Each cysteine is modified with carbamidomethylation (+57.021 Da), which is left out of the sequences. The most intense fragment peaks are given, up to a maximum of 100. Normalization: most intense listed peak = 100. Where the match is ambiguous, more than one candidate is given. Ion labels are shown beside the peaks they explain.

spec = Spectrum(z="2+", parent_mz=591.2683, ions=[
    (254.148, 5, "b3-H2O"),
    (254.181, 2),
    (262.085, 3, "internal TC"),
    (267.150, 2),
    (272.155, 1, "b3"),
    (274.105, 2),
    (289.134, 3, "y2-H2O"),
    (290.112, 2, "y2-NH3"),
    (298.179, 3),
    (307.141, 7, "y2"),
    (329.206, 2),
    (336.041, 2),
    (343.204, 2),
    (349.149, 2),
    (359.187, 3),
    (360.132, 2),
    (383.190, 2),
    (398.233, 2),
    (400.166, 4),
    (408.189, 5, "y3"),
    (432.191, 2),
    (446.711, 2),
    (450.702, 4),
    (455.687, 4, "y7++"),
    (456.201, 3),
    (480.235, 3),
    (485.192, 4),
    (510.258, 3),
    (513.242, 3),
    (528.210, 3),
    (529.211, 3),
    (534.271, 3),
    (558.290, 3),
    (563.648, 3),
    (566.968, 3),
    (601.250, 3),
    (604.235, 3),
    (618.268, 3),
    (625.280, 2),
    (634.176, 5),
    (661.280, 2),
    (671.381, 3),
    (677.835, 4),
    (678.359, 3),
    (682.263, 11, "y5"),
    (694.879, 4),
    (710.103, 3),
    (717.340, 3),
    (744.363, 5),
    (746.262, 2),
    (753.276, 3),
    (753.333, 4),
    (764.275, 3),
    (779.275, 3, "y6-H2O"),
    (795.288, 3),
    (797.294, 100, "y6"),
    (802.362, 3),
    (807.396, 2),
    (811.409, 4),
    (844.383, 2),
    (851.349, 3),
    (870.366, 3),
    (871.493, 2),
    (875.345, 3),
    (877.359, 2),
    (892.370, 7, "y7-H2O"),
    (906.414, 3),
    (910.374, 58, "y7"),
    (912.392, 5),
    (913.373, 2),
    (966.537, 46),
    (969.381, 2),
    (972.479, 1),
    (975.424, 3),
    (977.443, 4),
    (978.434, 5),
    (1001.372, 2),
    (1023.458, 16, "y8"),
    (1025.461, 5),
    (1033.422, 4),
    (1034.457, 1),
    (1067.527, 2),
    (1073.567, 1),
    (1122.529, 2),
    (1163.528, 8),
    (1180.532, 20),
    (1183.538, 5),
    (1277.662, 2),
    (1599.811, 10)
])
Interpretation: GTILDCNTCK
Match confidence: confident
Modified residues: only the fixed ones; Monoisotopic mass: 1180.5216 Da; Precursor mass error: +0.3 ppm; Intensity explained: 44%; Bonds covered: 6 of 9; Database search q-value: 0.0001; Taxon: Homo sapiens

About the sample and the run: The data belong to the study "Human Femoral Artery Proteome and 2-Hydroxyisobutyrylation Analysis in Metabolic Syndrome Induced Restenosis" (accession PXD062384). The sample under study is from Homo sapiens. Digested with trypsin. The peptides were measured on timsTOF Pro. Fragment m/z values are singly charged equivalents where a charge could be assigned, and as recorded otherwise.